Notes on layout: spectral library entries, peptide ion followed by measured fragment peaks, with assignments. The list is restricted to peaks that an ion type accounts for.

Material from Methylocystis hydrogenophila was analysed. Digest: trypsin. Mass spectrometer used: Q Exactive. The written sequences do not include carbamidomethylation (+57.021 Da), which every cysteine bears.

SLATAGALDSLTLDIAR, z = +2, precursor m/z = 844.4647
155.082 130 int. AT-H2O
157.134 114 int. LA-CO
173.092 133 int. AT
173.128 379 a2
175.119 244 y1
185.129 130 int. LA
201.123 529 b2
272.159 181 b3
301.152 133 int. ATAG
355.197 239 b4-H2O
359.240 191 y3
373.208 149 b4
426.235 176 b5-H2O
474.268 113 y4
483.256 161 b6-H2O
554.294 172 b7-H2O
688.398 237 y6
801.483 139 y7
888.518 380 y8
1003.542 671 y9
1116.631 583 y10
1187.667 282 y11
1244.686 999 y12
1315.721 424 y13
1416.757 189 y14
Assignment confidence: 0.99

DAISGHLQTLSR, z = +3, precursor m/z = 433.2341
110.072 387 immonium H
159.077 866 a2
173.129 262 int. IS-CO
175.119 237 y1
187.071 318 b2
195.088 128 int. GH
201.124 122 int. IS
242.150 94 int. LQ
251.150 75 int. HL
262.151 88 y2
264.109 78 int. SGH-H2O
282.120 357 int. SGH
375.237 62 y3
395.204 167 int. ISGH
427.746 511 y7 2+
456.257 192 y8 2+
476.282 198 y4
490.768 135 y9-H2O 2+
491.262 81 y9-NH3 2+
499.772 999 y9 2+
547.310 59 y10-H2O 2+
556.315 290 y10 2+
604.342 477 y5
717.425 569 y6
Assignment confidence: 0.99

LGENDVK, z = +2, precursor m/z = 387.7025
72.081 291 immonium V
84.045 17 immonium E-H2O
84.081 46 immonium K-NH3
86.097 999 immonium L/I
102.055 21 immonium E
129.102 93 y1-H2O
130.086 29 y1-NH3
143.118 99 a2
147.113 76 y1
171.113 97 b2
187.072 23 int. GE
230.077 17 int. ND
246.181 133 y2
361.211 18 y3
416.142 54 int. GEND
475.252 40 y4
586.284 18 y5-H2O
604.292 61 y5
661.316 313 y6
Assignment confidence: 0.99

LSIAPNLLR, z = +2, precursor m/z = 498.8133
70.066 140 immonium P
86.097 999 immonium L/I
157.134 44 int. IA-CO
173.128 156 a2
175.119 252 y1
185.128 47 int. IA
201.124 182 b2
296.197 151 b3-H2O
306.695 183 y5 2+
314.206 39 b3
612.383 440 y5
683.420 296 y6
796.505 164 y7
883.538 134 y8
Assignment confidence: 0.99